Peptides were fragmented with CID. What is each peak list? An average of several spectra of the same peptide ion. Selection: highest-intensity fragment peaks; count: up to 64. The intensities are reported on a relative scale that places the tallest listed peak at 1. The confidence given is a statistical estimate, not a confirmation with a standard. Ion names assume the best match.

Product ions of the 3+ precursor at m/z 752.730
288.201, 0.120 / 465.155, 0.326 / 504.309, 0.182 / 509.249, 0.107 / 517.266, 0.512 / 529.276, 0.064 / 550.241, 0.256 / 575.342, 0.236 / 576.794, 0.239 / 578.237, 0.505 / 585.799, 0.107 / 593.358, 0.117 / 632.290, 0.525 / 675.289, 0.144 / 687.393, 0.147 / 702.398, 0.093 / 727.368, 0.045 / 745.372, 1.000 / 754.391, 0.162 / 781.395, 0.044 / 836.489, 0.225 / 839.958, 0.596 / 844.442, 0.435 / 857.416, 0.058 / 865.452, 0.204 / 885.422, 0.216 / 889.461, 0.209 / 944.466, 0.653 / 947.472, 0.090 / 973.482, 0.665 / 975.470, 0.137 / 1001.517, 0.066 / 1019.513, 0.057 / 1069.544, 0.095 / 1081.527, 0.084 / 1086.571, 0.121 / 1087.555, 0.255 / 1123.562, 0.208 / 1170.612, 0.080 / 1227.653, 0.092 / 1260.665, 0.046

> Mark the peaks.
y6 745.37 | y8 973.48 | y15^2 839.96 | y5 632.29 | y4 517.27 | b5 578.24 | y7 844.44 | b4 465.16 | a5 550.24 | b8 885.42 | b6 675.29 | y9 1086.57 | y2 288.20 | internal PPILTA 593.36 | y9-NH3 1069.54 | y6-H2O 727.37

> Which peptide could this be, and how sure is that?
1. YDEGLPPILTALEVLDNDIR 0.99